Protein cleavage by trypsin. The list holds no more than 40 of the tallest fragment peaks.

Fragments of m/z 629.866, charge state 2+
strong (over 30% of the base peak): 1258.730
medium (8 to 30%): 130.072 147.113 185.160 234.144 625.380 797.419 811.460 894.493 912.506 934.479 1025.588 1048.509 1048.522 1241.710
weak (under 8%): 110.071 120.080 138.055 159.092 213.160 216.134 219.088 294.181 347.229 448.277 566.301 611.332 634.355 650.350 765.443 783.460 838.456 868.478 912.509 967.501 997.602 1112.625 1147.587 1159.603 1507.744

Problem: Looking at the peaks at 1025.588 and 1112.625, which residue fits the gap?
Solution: The spacing of 87.037 matches serine (S), whose residue mass is 87.032.

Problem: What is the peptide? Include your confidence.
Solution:
1) QRAVAVWTLSK, 99%

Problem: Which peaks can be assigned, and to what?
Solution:
mz,ion
1258.73,precursor
234.14,y2
912.51,b8
147.11,y1
625.38,b6
1025.59,b9
811.46,b7
894.49,b8-18
1112.63,b10
159.09,immonium W
783.46,a7
347.23,y3
448.28,y4
216.13,y2-18
634.36,y5

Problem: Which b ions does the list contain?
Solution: b6, b7, b8, b9 and b10.

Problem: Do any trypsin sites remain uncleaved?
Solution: Missed after R2; count 1.

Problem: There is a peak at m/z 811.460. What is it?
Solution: m/z 811.460 is assigned as b7, that is, the first 7 residues (QRAVAVW), charge 1+.